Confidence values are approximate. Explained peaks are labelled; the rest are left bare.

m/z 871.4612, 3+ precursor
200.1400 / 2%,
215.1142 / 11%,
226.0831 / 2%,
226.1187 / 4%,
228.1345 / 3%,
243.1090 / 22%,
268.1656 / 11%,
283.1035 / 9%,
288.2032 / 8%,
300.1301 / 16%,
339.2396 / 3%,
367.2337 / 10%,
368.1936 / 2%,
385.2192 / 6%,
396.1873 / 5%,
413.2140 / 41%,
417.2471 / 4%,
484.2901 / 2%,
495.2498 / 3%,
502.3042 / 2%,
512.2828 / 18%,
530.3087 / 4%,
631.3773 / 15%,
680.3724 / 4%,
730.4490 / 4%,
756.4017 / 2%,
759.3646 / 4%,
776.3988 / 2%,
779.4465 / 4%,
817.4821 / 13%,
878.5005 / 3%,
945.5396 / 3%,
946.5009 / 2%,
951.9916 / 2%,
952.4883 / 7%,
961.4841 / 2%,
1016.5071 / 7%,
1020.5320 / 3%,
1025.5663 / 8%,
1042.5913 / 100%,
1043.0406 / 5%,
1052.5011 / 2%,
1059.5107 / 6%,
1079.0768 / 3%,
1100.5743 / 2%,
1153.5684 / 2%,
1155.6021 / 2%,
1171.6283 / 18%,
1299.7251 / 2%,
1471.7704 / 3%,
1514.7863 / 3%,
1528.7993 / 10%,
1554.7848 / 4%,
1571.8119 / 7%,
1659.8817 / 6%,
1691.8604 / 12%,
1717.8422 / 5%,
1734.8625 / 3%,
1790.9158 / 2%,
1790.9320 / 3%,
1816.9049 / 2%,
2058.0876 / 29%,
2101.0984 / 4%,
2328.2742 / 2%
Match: no confident match
Precursor neutral mass: 2611.362 Da

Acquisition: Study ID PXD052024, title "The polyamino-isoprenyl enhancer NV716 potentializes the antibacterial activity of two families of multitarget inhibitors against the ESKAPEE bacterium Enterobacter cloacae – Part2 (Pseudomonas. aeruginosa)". Sample origin: Pseudomonas aeruginosa BWHPSA046. Sample details: strain: PAO1; material: total cell lysate; extract: streptavidin enrichment of desthiobiotin-clicked proteins. Proteins were digested with trypsin. The mass spectrometer was Q Exactive Plus. Where isotope peaks gave a fragment's charge, it was converted to its singly charged m/z.